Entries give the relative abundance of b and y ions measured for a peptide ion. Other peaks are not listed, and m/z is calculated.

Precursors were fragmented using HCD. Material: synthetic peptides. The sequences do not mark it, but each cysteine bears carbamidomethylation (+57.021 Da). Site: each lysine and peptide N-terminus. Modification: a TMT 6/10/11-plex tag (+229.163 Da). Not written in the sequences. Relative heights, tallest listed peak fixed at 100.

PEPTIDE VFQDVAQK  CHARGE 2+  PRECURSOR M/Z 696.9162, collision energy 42
329.239 92 b(1)+
376.276 63 y(1)+
476.307 36 b(2)+
504.334 36 y(2)+
575.371 52 y(3)+
604.366 18 b(3)+
674.440 35 y(4)+
719.393 100 b(4)+
789.467 17 y(5)+
818.461 26 b(5)+
889.498 19 b(6)+
917.525 10 y(6)+
1017.557 8 b(7)+
1064.594 18 y(7)+

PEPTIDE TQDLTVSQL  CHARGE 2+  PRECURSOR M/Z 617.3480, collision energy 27
132.102 8 y(1)+
260.160 21 y(2)+
347.193 28 y(3)+
574.303 37 b(3)+
687.387 33 b(4)+
788.435 67 b(5)+
887.504 100 b(6)+
974.536 36 b(7)+

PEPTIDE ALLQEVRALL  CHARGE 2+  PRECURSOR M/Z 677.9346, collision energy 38
132.102 3 y(1)+
245.186 10 y(2)+
301.207 73 b(1)+
316.223 3 y(3)+
414.291 62 b(2)+
472.324 12 y(4)+
520.327 67 b(7)++
527.375 66 b(3)+
555.845 26 b(8)++
571.393 95 y(5)+
612.387 27 b(9)++
655.434 63 b(4)+
700.435 10 y(6)+
784.477 100 b(5)+
828.494 28 y(7)+
883.545 18 b(6)+
941.578 36 y(8)+
1054.662 43 y(9)+

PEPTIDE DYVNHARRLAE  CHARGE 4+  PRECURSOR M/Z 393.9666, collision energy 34
148.060 6 y(1)+
219.098 2 y(2)+
284.831 2 y(7)+++
345.197 100 b(1)+
358.214 9 y(6)++
426.744 23 y(7)++
483.765 68 y(8)++
488.283 2 y(4)+
508.260 59 b(2)+
533.299 11 y(9)++
607.329 5 b(3)+
721.372 3 b(4)+

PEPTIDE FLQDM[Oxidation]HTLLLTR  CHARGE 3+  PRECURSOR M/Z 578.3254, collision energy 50
175.119 50 y(1)+
276.167 12 y(2)+
377.239 100 b(1)+
389.251 13 y(3)+
490.323 56 b(2)+
502.335 19 y(4)+
615.419 25 y(5)+
618.381 25 b(3)+
716.466 19 y(6)+
733.408 87 b(4)+
853.525 3 y(7)+
880.444 1 b(5)+

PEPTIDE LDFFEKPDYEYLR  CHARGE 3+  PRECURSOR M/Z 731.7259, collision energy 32
175.119 38 y(1)+
288.203 2 y(2)+
343.254 17 b(1)+
451.266 20 y(3)+
458.281 41 b(2)+
478.230 1 y(7)++
580.309 2 y(4)+
605.350 10 b(3)+
619.863 46 b(6)++
656.859 21 y(8)++
668.389 2 b(7)++
721.380 5 y(9)++
725.903 100 b(8)++
743.372 64 y(5)+
752.418 6 b(4)+
794.914 7 y(10)++
807.434 7 b(9)++
868.448 45 y(11)++
871.956 50 b(10)++
881.461 15 b(5)+
925.962 18 y(12)++
953.487 27 b(11)++
955.452 23 y(7)+
1010.029 24 b(12)++
1238.719 2 b(6)+

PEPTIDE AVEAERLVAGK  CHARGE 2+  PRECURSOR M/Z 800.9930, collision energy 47
301.207 100 b(1)+
376.276 46 y(1)+
400.276 35 b(2)+
433.297 26 y(2)+
443.253 9 b(6)++
501.319 10 y(7)++
504.334 15 y(3)+
529.318 66 b(3)+
600.355 24 b(4)+
603.403 9 y(4)+
716.487 9 y(5)+
729.398 24 b(5)+
885.499 15 b(6)+

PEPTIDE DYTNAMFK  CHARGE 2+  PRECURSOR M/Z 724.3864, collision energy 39
345.197 100 b(1)+
376.276 59 y(1)+
508.260 30 b(2)+
523.344 44 y(2)+
609.308 20 b(3)+
654.385 25 y(3)+
723.351 39 b(4)+
725.422 19 y(4)+
794.388 46 b(5)+
839.465 14 y(5)+
925.429 25 b(6)+
940.512 12 y(6)+
1072.497 9 b(7)+
1103.576 12 y(7)+

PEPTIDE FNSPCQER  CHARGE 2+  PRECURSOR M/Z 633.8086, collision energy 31
175.119 100 y(1)+
304.162 7 y(2)+
377.239 43 b(1)+
432.220 7 y(3)+
491.282 42 b(2)+
578.314 90 b(3)+
592.251 3 y(4)+
675.366 3 b(4)+
689.304 38 y(5)+
776.336 34 y(6)+
835.397 44 b(5)+
890.378 74 y(7)+
963.456 33 b(6)+
1092.498 72 b(7)+

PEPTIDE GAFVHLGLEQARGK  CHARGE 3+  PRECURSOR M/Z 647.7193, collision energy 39
120.081 10 immonium F
287.192 17 b(1)+
330.721 5 y(4)++
358.229 29 b(2)+
371.216 54 b(5)++
376.276 20 y(1)+
394.751 24 y(5)++
427.758 12 b(6)++
433.297 37 y(2)+
456.269 34 b(7)++
459.272 2 y(6)++
505.297 61 b(3)+
512.811 7 b(8)++
544.325 20 y(8)++
577.332 12 b(9)++
600.867 17 y(9)++
604.366 100 b(4)+
641.361 12 b(10)++
669.396 39 y(10)++
718.930 17 y(11)++
741.424 29 b(5)+
754.930 5 b(12)++
783.441 5 b(13)++
788.494 7 y(5)+
792.465 22 y(12)++
827.983 5 y(13)++
854.509 7 b(6)+
917.537 7 y(6)+
1030.621 5 y(7)+
1087.642 24 y(8)+
1153.657 2 b(9)+
1200.726 12 y(9)+
1281.715 5 b(10)+
1337.785 7 y(10)+

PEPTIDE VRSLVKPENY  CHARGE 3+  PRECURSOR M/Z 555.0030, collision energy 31
522.219 67 y(4)+
571.395 100 b(6)++

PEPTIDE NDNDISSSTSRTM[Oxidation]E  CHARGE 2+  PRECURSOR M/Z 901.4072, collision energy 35
295.096 6 y(2)+
344.213 22 b(1)+
396.144 7 y(3)+
459.240 73 b(2)+
573.283 11 b(3)+
688.310 100 b(4)+
703.839 21 b(11)++
754.363 11 b(12)++
801.394 26 b(5)+
827.356 4 y(7)+
827.881 10 b(13)++
888.426 14 b(6)+
975.458 6 b(7)+
1001.420 7 y(9)+
1062.490 6 b(8)+
1114.505 19 y(10)+
1163.538 4 b(9)+
1250.570 5 b(10)+
1343.574 5 y(12)+

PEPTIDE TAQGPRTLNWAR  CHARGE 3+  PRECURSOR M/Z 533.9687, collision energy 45
175.119 100 y(1)+
246.156 15 y(2)+
331.218 33 b(1)+
402.255 50 b(2)+
420.748 11 b(6)++
432.235 15 y(3)+
471.272 9 b(7)++
527.814 10 b(8)++
530.314 39 b(3)+
535.796 3 y(9)++
546.278 28 y(4)+
584.835 44 b(9)++
587.335 35 b(4)+
659.362 23 y(5)+
677.875 3 b(10)++
684.388 6 b(5)+
713.394 3 b(11)++
760.410 30 y(6)+
941.537 1 b(7)+
1013.564 5 y(8)+
1168.664 7 b(9)+
1198.644 2 y(10)+
1269.681 2 y(11)+